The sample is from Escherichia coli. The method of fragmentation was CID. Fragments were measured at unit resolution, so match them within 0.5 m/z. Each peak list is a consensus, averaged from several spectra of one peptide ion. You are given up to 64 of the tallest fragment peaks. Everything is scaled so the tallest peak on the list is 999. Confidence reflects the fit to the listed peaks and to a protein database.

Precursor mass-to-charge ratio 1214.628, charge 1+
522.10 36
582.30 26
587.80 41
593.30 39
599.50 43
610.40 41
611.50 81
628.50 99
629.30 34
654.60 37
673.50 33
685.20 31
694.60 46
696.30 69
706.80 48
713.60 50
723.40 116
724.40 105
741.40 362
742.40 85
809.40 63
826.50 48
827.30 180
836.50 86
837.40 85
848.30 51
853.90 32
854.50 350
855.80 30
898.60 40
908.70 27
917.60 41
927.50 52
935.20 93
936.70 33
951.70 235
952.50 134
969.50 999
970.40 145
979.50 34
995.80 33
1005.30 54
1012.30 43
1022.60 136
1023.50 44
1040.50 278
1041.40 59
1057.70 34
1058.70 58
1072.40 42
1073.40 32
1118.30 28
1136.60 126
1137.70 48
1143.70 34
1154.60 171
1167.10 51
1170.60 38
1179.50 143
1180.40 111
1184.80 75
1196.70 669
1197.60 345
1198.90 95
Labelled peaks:
741.40  b7
854.50  b8 +L
969.50  b9 +D
1040.50  b10 +A
723.40  b7-H2O
836.50  b8-H2O
1022.60  b10-H2O
1196.70  precursor-H2O
742.40  b7 13C
970.40  b9 13C
1023.50  b10-H2O 13C
1041.40  b10 13C
Best match: AAHSFNLLDAR, very high
Modified residues: none; Formula: C53H83N17O16; Calculated monoisotopic mass: 1213.6204 Da; Explained intensity: 48%; Backbone bonds with an ion: 4 of 10; Protein: Glycine--tRNA ligase alpha subunit (glyQ, P00960); Protein's organism: Escherichia coli; Stretches of unproven order: A1-L7